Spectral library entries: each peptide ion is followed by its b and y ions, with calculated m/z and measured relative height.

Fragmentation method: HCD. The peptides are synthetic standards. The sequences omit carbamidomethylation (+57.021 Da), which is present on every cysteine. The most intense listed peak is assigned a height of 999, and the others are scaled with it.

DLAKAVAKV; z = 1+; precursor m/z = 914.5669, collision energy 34
229.118 300 b2
246.181 90 y2
300.155 250 b3
317.218 90 y3
416.287 70 y4
428.250 270 b4
487.324 170 y5
499.287 999 b5
598.356 529 b6
615.419 100 y6
669.393 220 b7
686.456 50 y7
797.488 100 b8

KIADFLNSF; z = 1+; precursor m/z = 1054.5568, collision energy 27
367.161 100 y3
428.250 480 b4
575.319 370 b5
627.314 110 y5
688.403 999 b6
802.446 559 b7
813.378 90 y7
889.478 569 b8
926.462 80 y8

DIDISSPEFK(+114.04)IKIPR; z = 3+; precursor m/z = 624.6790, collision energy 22
229.118 160 b2
272.172 10 y2
344.145 220 b3
457.229 70 b4
508.324 10 y7++
544.261 20 b5
621.372 110 y9++
664.888 150 y10++
708.404 659 y11++
764.946 200 y12++
822.459 999 y13++

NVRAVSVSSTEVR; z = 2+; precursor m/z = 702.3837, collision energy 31
175.119 490 y1
214.119 70 b2
274.187 999 y2
370.220 180 b3
403.230 20 y3
441.257 20 b4
540.325 60 b5
591.310 40 y5
595.828 50 y11++
627.357 30 b6
645.362 40 y12++
678.342 160 y6
726.426 90 b7
777.410 60 y7
813.458 50 b8
864.442 310 y8
900.490 60 b9
963.511 140 y9
1001.537 70 b10
1034.548 370 y10
1130.580 809 b11
1229.648 130 b12

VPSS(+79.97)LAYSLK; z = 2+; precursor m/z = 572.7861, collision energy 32
147.113 170 y1
197.128 70 b2
260.197 60 y2
284.160 20 b3
347.229 100 y3
510.292 100 y4
523.252 999 y9++
581.329 160 y5
635.280 20 b6
694.413 70 y6
861.412 50 y7
948.444 90 y8
1045.497 70 y9

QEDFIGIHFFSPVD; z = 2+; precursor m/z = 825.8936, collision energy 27
134.045 40 y1
233.113 70 y2
258.108 140 b2
330.166 999 y3
373.135 130 b3
417.198 310 y4
520.204 160 b4
633.288 80 b5
709.841 70 b12++
759.375 70 b13++
848.394 230 y7
940.452 70 b8
1018.499 330 y9
1131.583 110 y10
1234.589 160 b10
1278.652 130 y11
1321.621 240 b11
1393.679 150 y12

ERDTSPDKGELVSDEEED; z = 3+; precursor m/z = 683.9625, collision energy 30
134.045 659 y1
263.087 250 y2
392.130 70 y3
401.178 70 b3
493.731 40 b9++
502.226 100 b4
558.252 220 b10++
589.258 639 b5
614.794 350 b11++
664.328 539 b12++
707.844 150 b13++
723.232 60 y6
765.358 899 b14++
801.337 320 b7
829.879 689 b15++
894.400 999 b16++
929.432 120 b8
958.921 320 b17++
986.454 30 b9
1115.496 60 b10
1228.580 50 b11
1327.649 60 b12

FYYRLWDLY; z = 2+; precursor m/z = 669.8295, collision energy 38
182.081 280 y1
295.165 60 y2
311.139 80 b2
474.202 20 b3
579.293 10 b8++
630.303 180 b4
743.388 60 b5
865.457 60 y6
929.467 50 b6
1028.520 240 y7
1044.494 999 b7
1157.578 40 b8
1191.583 60 y8

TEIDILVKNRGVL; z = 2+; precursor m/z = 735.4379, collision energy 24
132.102 150 y1
231.098 539 b2
344.182 150 b3
444.293 70 y4
459.209 569 b4
506.337 260 y9++
558.336 260 y5
563.851 230 y10++
572.293 420 b5
591.846 200 b10++
669.891 999 b12++
685.377 340 b6
686.431 619 y6
784.445 170 b7
785.499 579 y7
898.583 739 y8
1011.667 220 y9
1026.583 80 b9
1126.694 300 y10
1239.778 90 y11